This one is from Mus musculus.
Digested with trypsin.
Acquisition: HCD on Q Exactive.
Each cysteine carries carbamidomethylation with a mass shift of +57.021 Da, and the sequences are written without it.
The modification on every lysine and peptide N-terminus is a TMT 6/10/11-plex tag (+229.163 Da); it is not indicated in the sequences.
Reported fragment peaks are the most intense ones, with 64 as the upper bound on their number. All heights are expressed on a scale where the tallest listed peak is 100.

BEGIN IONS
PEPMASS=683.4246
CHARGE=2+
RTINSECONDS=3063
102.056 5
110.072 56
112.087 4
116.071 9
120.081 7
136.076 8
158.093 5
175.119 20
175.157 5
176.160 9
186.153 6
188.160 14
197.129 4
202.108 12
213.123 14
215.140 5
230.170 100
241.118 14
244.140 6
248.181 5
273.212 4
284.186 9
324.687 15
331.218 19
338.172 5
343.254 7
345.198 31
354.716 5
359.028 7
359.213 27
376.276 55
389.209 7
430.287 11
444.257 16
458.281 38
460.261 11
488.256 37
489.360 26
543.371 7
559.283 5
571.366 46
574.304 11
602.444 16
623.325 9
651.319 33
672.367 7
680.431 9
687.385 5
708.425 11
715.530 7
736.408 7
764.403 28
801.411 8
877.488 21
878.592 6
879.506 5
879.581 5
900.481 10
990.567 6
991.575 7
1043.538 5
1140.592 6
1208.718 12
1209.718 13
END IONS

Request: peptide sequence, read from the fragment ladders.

The precursor at m/z 683.4246, charge 2+, has a neutral mass of 1364.835 Da.

y ions read from the C-terminal end; the starting point is water plus a proton (19.018):
y1 376.276: +357.258 = K(+229.16)
y2 489.360: +113.084 = L/I
y3 602.444: +113.084 = L/I
y4 715.530: +113.086 = L/I
y5 878.592: +163.062 = Y
Going from the last y ion to the whole peptide (MH+): 487.25 = perhaps E + E, after taking off the terminal +229.16

Reading from the N-terminal end, the b series starts at a proton (1.007):
b1 359.213: +358.206 = E with the terminal +229.16
b2 488.256: +129.043 = E
b3 651.319: +163.063 = Y
b4 764.403: +113.084 = L/I
b5 877.488: +113.085 = L/I
b6 990.567: +113.079 = L/I
From the last b ion to the whole peptide (MH+ - H2O): 357.26 = K(+229.16)

Match = EEYLLLK, mass (calc.) = 1364.832 Da. The mass differences alone cannot distinguish L from I.

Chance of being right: 99%
Peak identities: 376.28 -> y1; 489.36 -> y2; 602.44 -> y3; 715.53 -> y4; 878.59 -> y5; 359.21 -> b1; 488.26 -> b2; 651.32 -> b3; 764.40 -> b4; 877.49 -> b5; 990.57 -> b6; 331.22 -> a1; 460.26 -> a2; 623.33 -> a3; 736.41 -> a4; 102.06 -> immonium E; 136.08 -> immonium Y; 230.17 -> tag ion